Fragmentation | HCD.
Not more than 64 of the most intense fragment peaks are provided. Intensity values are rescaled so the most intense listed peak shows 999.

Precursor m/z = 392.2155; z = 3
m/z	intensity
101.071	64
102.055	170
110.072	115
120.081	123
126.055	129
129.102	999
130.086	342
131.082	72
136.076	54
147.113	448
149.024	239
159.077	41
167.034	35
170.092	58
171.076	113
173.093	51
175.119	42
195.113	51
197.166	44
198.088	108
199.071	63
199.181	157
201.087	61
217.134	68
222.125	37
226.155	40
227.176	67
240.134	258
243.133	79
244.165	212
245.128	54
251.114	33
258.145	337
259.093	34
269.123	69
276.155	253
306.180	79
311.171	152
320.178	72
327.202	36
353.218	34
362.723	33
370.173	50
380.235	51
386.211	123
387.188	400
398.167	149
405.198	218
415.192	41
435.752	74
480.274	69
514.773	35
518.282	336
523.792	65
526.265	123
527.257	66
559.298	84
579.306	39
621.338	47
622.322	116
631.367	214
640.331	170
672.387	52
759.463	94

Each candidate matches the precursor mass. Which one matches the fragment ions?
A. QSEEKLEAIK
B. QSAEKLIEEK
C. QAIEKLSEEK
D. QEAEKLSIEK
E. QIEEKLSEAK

QSAEKLIEEK, labeled B. Matching the b and y ions to the spectrum gives 4 for A, 10 for B, 5 for C, 4 for D and 3 for E.

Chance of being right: 0.99
Marked peaks:
- 129.102: y1-H2O
- 147.113: y1
- 387.188: y3-H2O
- 130.086: y1-NH3
- 258.145: y2-H2O
- 518.282: y4
- 276.155: y2
- 405.198: y3
- 631.367: y5
- 102.055: E immonium
- 640.331: b6-NH3
- 199.181: int. LI-CO
- 398.167: b4-H2O
- 386.211: precursor-H2O+++
- 526.265: b5-H2O
- 198.088: b2-H2O
- 759.463: y6
- 243.133: int. IE
- 435.752: y7-H2O++
- 131.082: int. SA-CO
- 320.178: b6-H2O++
- 480.274: y8++
- 269.123: b3-H2O
- 227.176: int. LI
- 523.792: y9++
- 101.071: a1
- 199.071: b2-NH3
- 201.087: int. AE
- 173.093: int. AE-CO
- 380.235: y6++
- 159.077: int. SA
- 514.773: b9++
- 259.093: int. EE